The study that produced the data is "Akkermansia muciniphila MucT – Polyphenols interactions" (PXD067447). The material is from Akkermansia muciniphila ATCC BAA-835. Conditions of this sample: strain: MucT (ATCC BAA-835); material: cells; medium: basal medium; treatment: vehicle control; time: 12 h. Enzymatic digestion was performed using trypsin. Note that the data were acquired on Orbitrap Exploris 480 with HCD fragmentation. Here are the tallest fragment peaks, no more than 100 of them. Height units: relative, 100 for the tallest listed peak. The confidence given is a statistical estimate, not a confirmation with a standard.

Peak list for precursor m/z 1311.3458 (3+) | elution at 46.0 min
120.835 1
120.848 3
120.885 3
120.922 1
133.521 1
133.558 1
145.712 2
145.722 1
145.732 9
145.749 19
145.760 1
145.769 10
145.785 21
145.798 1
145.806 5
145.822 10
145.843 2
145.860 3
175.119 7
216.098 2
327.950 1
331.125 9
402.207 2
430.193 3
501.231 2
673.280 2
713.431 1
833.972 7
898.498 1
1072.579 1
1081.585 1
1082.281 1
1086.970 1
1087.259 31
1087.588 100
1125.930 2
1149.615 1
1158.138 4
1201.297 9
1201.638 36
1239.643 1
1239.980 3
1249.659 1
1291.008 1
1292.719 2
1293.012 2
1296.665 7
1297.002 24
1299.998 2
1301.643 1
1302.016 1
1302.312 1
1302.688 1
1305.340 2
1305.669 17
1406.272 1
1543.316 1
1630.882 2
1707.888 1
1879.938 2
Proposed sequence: TNDVAGDGTTTATVLAESIYREGLRNVTAGANPISLQR 90%
PTMs: none | Formula: C165H275N51O60 | Precursor mass error: +3.1 ppm | Backbone bonds with an ion: 9 of 37 | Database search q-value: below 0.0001 | Source protein: Chaperonin GroEL (groEL, B2UKV8) | Protein positions: 80-117 | Taxon: Akkermansia muciniphila | Neutral mass: 3931.016 Da | Order taken from the database: T1-N2, G6-D7, G8-E17, S18-E22, G23-N32, P33-Q37
Identified fragments:
y1 175.119
b2 216.098
b3 331.125
b4 430.193
b5 501.231
b7 673.280
y6 713.431
y16++ 833.972
y21-NH3++ 1149.615
y21++ 1158.138
y35+++ 1201.297
y35+++ M+1 1201.638
y36+++ 1239.643
y36+++ M+1 1239.980
y23-NH3++ 1249.659
parent-H2O+++ 1305.340
parent-NH3+++ 1305.669
y26-NH3++ 1406.272
y33-NH3++ 1707.888